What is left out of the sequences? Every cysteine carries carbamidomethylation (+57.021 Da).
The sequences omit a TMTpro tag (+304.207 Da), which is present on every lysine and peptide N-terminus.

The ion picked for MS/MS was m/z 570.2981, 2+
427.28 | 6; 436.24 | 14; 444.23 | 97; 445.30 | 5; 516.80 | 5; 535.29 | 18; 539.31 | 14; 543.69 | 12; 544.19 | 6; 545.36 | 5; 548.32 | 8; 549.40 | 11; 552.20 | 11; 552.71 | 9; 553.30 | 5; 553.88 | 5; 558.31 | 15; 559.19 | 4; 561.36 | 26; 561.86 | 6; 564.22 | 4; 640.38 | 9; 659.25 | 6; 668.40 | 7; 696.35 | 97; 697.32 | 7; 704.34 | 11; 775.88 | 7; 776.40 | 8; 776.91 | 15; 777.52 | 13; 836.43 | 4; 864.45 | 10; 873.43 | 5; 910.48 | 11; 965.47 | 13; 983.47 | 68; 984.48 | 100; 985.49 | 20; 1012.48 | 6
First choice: MMEPATR
Confidence: probable, 95%
Mods: only the fixed ones
Error: +1.5 ppm
Matched intensity: 46%
Cleavages seen: 4 of 6
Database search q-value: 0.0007
From protein: FAD-binding protein (KY5_6674, A0A291QJE3)
Protein positions: 262-268
Observed mass: 1138.582 Da
Peak annotations: y4-NH3 427.28, b1 436.24, y4 444.23, y4 iso1 445.30, a2 539.31, b2-H2O 549.40, parent-H2O 2+ 561.36, a3 668.40, b3 696.35, b3 iso1 697.32, y6 704.34, a5 836.43, b5 864.45, b6 965.47

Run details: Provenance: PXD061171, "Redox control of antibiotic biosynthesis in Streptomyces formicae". The specimen is from Streptomyces formicae. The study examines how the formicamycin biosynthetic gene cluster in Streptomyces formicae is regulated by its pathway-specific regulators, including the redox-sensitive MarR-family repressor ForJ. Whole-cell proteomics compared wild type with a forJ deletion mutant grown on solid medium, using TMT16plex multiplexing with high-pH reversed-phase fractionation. Proteolytic enzyme: trypsin. Fragmentation: CID; instrument: Orbitrap Eclipse. The fragment scans are low resolution (about ±0.5 m/z).